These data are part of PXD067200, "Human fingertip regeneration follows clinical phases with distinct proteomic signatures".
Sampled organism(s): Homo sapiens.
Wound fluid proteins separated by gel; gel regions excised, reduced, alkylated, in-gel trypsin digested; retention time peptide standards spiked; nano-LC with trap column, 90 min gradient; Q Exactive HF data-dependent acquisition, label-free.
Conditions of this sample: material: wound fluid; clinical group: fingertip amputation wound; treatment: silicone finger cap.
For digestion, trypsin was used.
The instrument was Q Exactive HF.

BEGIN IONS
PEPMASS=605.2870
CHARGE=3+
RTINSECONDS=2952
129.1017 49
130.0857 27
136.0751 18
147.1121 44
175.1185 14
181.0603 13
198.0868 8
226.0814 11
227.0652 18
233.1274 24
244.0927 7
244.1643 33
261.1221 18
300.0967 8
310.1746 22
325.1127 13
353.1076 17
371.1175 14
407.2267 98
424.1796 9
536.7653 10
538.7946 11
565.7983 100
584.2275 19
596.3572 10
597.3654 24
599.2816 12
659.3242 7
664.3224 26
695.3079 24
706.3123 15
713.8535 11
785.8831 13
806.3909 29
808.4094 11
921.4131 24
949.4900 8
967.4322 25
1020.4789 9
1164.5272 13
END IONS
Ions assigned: y1-18 (129.1017), y1-17 (130.0857), Imm-Y (136.0751), y1 (147.1121), b2-18 (226.0814), b2-17 (227.0652), PY-28 internal (233.1274), b2 (244.0927), PY internal (261.1221), y2 (310.1746), b4-17 (371.1175), y3 (407.2267), b10-18(2+) (536.7653), b6-18 (584.2275), p-18(3+) (599.2816), y10(2+) (664.3224), b12-18(2+) (695.3079), y5-18 (706.3123), y11(2+) (713.8535), y13(2+) (785.8831)
Sequence: QDGSVDFGRKW[+15.9949]DPYK (35%) or another sequence or form (65%)